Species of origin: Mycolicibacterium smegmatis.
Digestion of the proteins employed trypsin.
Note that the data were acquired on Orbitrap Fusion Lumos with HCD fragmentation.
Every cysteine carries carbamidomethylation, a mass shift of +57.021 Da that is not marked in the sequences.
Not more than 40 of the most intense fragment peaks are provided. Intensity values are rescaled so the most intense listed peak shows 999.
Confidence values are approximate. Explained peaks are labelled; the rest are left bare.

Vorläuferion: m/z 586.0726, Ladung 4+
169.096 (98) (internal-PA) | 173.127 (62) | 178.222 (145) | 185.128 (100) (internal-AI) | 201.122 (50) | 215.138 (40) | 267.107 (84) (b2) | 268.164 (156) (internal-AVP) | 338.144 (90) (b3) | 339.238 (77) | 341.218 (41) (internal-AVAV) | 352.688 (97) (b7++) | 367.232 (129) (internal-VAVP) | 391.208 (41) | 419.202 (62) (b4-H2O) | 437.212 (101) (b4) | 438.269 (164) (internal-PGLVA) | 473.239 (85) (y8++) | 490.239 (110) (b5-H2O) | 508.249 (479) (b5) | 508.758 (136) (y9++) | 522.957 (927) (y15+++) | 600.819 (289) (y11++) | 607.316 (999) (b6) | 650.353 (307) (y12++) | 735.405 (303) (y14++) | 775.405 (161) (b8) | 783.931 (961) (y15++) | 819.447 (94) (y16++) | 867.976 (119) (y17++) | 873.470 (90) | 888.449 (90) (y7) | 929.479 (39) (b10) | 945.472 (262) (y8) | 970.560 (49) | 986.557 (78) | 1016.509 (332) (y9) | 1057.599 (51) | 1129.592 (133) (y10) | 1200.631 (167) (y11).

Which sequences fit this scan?
EHAVAVPAPGLVAIAGGKYTTYR
Confidence in the match: 99%
Close rivals: -

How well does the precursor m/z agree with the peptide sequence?
Taking 586.0720 as the calculated m/z, the error equals +1.0 ppm.

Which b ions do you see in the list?
b2, b3, b4, b5, b6, b7, b8 and b10.

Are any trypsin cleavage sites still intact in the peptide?
Count: 1. Location: after K18.